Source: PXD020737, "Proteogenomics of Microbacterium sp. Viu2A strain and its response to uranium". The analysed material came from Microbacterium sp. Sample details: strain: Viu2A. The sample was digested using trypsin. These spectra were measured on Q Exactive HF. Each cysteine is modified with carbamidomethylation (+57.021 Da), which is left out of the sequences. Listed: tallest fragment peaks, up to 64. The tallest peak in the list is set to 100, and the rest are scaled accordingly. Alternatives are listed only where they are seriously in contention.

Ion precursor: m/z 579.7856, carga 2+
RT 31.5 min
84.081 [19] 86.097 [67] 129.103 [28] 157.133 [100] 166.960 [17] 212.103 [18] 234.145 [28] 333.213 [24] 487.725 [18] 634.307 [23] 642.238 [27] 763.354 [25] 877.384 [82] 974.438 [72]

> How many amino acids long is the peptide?
11 amino acid residues.

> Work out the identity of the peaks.
234.145	y2 +SK
333.213	y3 +V
634.307	y6 +DAD
763.354	y7 +E
877.384	y8 +N
974.438	y9 +P
487.725	y9++
129.103	y1-H2O
157.133	a2
212.103	internal PN
642.238	internal PNEDAD
84.081	imm(K-NH3)
86.097	imm(L/I)

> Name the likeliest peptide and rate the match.
ALPNEDADVSK (confident)